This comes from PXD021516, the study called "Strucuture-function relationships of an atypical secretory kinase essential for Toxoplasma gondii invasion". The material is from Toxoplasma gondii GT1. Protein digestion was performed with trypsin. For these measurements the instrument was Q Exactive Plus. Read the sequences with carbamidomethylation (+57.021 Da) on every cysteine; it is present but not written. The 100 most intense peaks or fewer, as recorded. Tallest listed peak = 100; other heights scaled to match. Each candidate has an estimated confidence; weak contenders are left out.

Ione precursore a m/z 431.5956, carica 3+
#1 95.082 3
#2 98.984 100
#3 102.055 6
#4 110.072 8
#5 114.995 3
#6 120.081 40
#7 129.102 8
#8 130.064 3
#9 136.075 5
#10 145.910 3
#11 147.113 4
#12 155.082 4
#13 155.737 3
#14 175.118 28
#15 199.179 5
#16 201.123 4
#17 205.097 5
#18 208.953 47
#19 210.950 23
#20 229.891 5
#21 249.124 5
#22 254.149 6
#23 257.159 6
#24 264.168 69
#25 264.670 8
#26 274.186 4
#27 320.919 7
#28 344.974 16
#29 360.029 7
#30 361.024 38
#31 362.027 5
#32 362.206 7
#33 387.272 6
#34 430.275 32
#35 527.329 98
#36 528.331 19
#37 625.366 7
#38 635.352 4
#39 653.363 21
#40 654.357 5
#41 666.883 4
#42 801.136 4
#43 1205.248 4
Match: KYTFLLPGVVR (very likely)
Mods: none
Molecular formula: C63H101N15O14
Protein match: Rhoptry neck protein RON5 (TGGT1_311470, S7W8Q7)
Organism: Toxoplasma gondii
Precursor neutral mass: 1291.765 Da
Order not fixed by the main ion series: K1-L5, P7-V9
Assignments: 120.08 F immonium, 136.08 Y immonium, 155.08 int. PG, 175.12 y1, 249.12 int. TF, 254.15 int. PGV, 257.16 y2-NH3, 264.17 y5^2, 264.67 y5^2 13C, 274.19 y2, 362.21 int. TFL, 527.33 y5, 528.33 y5 13C, 625.37 a5, 635.35 b5-H2O, 653.36 b5